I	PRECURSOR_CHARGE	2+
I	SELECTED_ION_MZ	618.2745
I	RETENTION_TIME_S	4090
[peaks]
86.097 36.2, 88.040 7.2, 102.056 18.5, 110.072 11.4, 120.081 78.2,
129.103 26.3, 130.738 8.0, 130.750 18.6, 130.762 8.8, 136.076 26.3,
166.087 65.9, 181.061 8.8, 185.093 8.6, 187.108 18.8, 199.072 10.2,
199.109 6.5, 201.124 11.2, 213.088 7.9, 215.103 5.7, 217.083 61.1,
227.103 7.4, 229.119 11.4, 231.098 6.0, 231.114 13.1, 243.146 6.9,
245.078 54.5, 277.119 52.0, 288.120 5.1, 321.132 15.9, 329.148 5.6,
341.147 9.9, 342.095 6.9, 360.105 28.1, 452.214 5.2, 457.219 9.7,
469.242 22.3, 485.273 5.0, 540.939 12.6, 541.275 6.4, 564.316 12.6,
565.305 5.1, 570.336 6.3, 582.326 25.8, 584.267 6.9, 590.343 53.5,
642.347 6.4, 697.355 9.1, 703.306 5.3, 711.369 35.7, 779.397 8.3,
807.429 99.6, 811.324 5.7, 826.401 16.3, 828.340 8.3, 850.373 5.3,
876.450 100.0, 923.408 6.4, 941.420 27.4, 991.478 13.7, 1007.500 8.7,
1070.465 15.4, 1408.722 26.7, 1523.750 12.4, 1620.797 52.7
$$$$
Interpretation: DEDPENKIEF (confident, 99%)
Mods: none; Formula: C53H78N12O22; Monoisotopic mass: 1234.5354 Da; Mass error: -0.7 ppm; Share of listed intensity explained: 56%; Bond coverage: 6 of 9; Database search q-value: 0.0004; Protein match: Protein Red (IK, Q13123); Position in protein: 199-208; Protein's organism: Homo sapiens
Peak labels: 166.087 -> y1 +F, 779.397 -> y6, 876.450 -> y7 +P, 991.478 -> y8 +D, 245.078 -> b2 +DE, 360.105 -> b3 +D, 828.340 -> b7, 941.420 -> b8 +I, 1070.465 -> b9 +E, 277.119 -> y2-H2O, 342.095 -> b3-H2O, 923.408 -> b8-H2O, 88.040 -> a1, 217.083 -> a2, 185.093 -> internal DP-CO, 199.109 -> internal PE-CO, 213.088 -> internal DP, 227.103 -> internal PE, 243.146 -> internal NK, 341.147 -> internal PEN, 469.242 -> internal PENK, 485.273 -> internal ENKI, 582.326 -> internal PENKI, 711.369 -> internal PENKIE, 86.097 -> immonium L/I, 102.056 -> immonium E, 120.081 -> immonium F

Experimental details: Sample organism: Homo sapiens. Sample conditions: material: xenograft tumor from NSG mouse; clinical group: acute myeloid leukemia; extract: MHC class I peptides. A protease was not used on the sample before the peptides were measured. Measured on Q Exactive HF.